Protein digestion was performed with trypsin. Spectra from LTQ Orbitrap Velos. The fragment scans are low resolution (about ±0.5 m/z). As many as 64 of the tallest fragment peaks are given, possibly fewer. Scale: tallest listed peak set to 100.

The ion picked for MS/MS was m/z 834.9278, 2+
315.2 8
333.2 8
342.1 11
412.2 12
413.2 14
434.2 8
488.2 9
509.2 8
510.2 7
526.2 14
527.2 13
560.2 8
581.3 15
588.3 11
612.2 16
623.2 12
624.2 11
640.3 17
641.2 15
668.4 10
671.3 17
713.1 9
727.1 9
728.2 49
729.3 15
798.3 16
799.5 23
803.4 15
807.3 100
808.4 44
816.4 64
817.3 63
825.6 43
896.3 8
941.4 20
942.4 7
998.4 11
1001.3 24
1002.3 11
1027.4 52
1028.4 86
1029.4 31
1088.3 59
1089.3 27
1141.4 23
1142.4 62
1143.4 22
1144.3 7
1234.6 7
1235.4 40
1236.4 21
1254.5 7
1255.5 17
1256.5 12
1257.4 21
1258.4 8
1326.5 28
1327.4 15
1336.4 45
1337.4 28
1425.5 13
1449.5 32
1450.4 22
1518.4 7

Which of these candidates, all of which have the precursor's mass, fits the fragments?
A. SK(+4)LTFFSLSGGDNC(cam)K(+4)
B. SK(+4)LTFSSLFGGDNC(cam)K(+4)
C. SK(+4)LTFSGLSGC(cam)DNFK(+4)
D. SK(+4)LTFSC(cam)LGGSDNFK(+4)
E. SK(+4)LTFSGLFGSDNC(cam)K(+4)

D. How many b and y ions does each candidate match? 12 for A, 11 for B, 14 for C, 18 for D and 11 for E.

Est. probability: 99%
Marked peaks: 1142.4 -> b11 | 1088.3 -> y10 | 728.2 -> y7 | 1336.4 -> y12 | 825.6 -> parent-H2O^2 | 1235.4 -> y11 | 1449.5 -> y13 | 1337.4 -> y12+i | 1089.3 -> y10+i | 1001.3 -> y9 | 1143.4 -> b11+i | 1450.4 -> y13+i | 1257.4 -> b12 | 1236.4 -> y11+i | 941.4 -> b8 | 640.3 -> a6 | 671.3 -> y6 | 729.3 -> y7+i | 581.3 -> b5 | 412.2 -> y3 | 1002.3 -> y9+i | 998.4 -> b9 | 1258.4 -> b12+i | 315.2 -> b3-H2O | 434.2 -> b4 | 942.4 -> b8+i | 1518.4 -> b14